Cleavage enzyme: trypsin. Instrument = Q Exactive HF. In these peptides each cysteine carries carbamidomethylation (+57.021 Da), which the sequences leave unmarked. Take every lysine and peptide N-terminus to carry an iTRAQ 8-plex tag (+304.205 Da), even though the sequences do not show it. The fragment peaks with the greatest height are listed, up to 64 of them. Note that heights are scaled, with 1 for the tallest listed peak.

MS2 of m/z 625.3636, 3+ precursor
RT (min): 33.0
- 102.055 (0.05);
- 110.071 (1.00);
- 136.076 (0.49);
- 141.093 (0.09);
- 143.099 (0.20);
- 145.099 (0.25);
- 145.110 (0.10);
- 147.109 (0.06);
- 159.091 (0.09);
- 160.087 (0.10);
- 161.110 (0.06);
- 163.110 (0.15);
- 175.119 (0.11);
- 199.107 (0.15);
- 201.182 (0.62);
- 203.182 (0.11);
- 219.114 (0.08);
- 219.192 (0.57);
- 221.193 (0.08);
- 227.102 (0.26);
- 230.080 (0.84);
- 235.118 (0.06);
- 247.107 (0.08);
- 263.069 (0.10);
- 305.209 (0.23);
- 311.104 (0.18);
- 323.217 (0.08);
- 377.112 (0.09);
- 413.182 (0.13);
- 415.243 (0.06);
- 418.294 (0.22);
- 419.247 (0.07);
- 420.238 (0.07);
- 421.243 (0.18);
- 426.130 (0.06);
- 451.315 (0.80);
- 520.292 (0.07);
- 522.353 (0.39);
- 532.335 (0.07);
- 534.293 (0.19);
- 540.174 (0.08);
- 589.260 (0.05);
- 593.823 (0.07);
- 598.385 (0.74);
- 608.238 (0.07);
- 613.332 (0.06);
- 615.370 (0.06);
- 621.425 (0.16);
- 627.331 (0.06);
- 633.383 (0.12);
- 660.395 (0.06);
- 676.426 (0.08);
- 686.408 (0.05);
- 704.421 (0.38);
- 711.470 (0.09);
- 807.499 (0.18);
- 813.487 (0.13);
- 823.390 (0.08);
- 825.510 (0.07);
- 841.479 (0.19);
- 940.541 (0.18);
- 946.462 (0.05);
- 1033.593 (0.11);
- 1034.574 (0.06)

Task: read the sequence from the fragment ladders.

Taking the precursor at m/z 625.3636 with its charge of 3+, we get a neutral mass of 1873.069 Da.

We read the y series from the C-terminus, starting from water plus a proton (19.018):
y1 451.315: +432.297 = K(+304.21)
y2 522.353: +71.038 = A
y3 621.425: +99.072 = V
y4 807.499: +186.074 = W
y6 1033.593: +226.094 = a gap that could be E + P
How far from the last y ion to MH+? 840.48 = a stretch that the mass alone does not identify

b ladder (N-terminus first), start = proton (1.007):
b1 418.294: +417.287 = L/I with the terminal +304.21
b2 532.335: +114.041 = N
b3 633.383: +101.048 = T
b4 704.421: +71.038 = A
b5 841.479: +137.058 = H

Together the steps give LNTAH[226.094 Da]WVAK, with each open stretch written as its mass. L is written for L/I.

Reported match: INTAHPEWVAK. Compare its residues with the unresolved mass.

PE accounts for the 226.094 gap (calc. 226.095).
Peptide mass: 1873.067 Da (calculated).

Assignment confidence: almost certain, 99%
Interpreted peaks: 102.055 immonium E | 110.071 immonium H | 159.091 immonium W | 305.209 intact tag | 413.182 internal PEW | 418.294 b1 | 421.243 b5^2+ | 451.315 y1 | 522.353 y2 | 532.335 b2 | 534.293 b7^2+ | 615.370 b3-18 | 621.425 y3 | 627.331 b8^2+ | 633.383 b3 | 676.426 a4 | 686.408 b4-18 | 704.421 b4 | 807.499 y4 | 813.487 a5 | 841.479 b5 | 1033.593 y6